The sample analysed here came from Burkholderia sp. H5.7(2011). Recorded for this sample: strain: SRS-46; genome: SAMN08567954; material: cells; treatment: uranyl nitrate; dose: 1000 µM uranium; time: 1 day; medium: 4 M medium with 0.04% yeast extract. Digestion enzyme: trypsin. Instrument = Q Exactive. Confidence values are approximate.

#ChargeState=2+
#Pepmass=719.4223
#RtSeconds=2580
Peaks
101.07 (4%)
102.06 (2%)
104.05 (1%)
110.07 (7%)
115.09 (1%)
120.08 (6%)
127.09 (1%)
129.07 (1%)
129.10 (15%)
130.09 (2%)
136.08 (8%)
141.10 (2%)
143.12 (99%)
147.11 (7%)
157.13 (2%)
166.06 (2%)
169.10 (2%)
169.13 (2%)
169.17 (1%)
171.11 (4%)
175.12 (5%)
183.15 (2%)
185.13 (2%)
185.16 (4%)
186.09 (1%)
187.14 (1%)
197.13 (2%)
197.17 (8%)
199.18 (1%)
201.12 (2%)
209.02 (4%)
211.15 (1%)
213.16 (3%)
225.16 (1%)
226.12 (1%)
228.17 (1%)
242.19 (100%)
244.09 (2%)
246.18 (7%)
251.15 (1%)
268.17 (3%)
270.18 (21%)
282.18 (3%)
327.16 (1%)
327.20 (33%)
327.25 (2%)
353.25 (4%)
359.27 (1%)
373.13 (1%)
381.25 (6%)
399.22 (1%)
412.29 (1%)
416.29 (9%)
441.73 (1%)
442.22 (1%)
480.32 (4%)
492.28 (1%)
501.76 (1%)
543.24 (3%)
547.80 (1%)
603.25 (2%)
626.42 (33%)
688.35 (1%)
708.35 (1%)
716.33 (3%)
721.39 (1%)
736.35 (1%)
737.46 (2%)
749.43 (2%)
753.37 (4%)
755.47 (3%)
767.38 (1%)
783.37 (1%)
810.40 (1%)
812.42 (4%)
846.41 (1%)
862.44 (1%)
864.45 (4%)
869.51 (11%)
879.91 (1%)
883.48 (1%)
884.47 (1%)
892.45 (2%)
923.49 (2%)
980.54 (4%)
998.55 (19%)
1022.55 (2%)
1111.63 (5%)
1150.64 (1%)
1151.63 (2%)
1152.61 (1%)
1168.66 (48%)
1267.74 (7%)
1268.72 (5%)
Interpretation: (cam)-LVGLENEPLGIVK
Confidence: about even, 40%
Runners-up: (cam)-LVGIENEPLGIVK (about even, 40%)
Leucine and isoleucine cannot be told apart here.
Measured neutral mass: 1436.830 Da
Fragment assignments for the first candidate:
mz,ion
147.11,y1
246.18,y2
359.27,y3
416.29,y4
626.42,y6
755.47,y7
869.51,y8
998.55,y9
1111.63,y10
1168.66,y11
1267.74,y12
171.11,b1
270.18,b2
327.20,b3
812.42,b7
1022.55,b9
129.10,y1-H2O
130.09,y1-NH3
228.17,y2-H2O
737.46,y7-H2O
980.54,y9-H2O
1150.64,y11-H2O
1151.63,y11-NH3
892.45,b8-NH3
143.12,a1
242.19,a2
183.15,PL-CO internal
185.16,IV-CO internal
211.15,PL internal
213.16,IV internal
244.09,EN internal
268.17,PLG internal
373.13,ENE internal
381.25,PLGI internal
399.22,VGLE internal
480.32,PLGIV internal
102.06,immonium E